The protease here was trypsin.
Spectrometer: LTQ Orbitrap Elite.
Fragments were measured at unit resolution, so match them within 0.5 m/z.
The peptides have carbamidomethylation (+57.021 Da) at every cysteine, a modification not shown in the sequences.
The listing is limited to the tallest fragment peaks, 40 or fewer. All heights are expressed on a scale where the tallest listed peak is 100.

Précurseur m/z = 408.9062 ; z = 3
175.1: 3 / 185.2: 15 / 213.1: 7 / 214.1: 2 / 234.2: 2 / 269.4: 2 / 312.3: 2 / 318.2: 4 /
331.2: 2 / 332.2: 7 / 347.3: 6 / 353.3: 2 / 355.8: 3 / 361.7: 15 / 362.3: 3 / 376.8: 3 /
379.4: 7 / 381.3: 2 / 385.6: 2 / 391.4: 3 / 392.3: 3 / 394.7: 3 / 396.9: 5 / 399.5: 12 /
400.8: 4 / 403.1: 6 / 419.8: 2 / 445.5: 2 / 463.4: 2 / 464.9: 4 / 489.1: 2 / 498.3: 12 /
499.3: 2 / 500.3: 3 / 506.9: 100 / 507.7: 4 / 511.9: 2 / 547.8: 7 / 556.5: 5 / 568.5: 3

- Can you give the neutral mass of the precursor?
  Neutral mass: 1223.697 Da; formula: (m/z − 1.00728) × 3.

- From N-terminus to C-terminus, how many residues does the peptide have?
  Length: 12 residues.

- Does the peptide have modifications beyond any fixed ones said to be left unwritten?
  None.

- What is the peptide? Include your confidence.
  {"LVSSGGSVHLLR": "99%"}

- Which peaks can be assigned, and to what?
  506.9 y10 2+
185.2 a2
498.3 y10-NH3 2+ or y10-H2O 2+
213.1 b2
391.4 y7 2+
175.1 y1
463.4 y9 2+

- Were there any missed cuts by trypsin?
  The peptide contains none.

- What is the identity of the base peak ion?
  Peak m/z 506.9 -> y10 2+: the last 10 residues (SSGGSVHLLR), charge 2+.

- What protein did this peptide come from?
  tRNA pseudouridine synthase A, putative (Tb10.70.0780, Q38AZ7), residues 337 to 348.